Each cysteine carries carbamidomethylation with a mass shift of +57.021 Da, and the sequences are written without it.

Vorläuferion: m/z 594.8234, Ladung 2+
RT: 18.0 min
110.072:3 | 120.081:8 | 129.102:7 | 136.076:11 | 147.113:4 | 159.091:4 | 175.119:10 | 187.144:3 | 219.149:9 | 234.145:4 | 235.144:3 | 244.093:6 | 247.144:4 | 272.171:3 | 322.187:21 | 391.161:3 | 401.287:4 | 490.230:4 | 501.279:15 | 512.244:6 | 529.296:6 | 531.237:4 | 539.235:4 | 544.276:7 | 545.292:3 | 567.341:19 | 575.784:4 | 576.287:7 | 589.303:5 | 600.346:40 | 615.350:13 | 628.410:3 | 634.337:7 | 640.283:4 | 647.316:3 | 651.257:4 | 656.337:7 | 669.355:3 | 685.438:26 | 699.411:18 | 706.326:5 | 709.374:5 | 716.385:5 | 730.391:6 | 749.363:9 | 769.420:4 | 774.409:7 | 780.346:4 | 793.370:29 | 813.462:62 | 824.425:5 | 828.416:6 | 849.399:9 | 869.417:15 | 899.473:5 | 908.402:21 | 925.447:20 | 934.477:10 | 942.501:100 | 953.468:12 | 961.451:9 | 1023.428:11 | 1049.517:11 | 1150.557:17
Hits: {"VFENVVTQPR": 0.99}
Formula: C53H85N15O16
Monoisotopic mass: 1187.6299 Da
Share of listed intensity explained: 41%
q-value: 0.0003
Measured neutral mass: 1187.632 Da
Peak annotations: 175.119 = y1, 272.171 = y2, 501.279 = y4, 600.346 = y5, 699.411 = y6, 813.462 = y7, 942.501 = y8, 545.292 = y9 2+, 247.144 = b2, 490.230 = b4, 589.303 = b5, 219.149 = a2, 244.093 = int. EN, 391.161 = int. FEN, 120.081 = immonium F

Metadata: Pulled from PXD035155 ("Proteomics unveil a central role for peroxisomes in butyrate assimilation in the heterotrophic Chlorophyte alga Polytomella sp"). The sample was prepared from Polytomella sp. SAG 198.80. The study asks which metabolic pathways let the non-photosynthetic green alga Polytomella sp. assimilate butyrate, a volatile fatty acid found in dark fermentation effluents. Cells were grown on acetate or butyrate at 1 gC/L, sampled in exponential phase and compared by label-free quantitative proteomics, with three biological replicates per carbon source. Conditions of this sample: strain: SAG 198.80; material: cells; medium: HBP medium with butyrate (1 gC/L); time: exponential growth phase. Protein digestion was performed with trypsin. Instrument of acquisition: Q Exactive HF.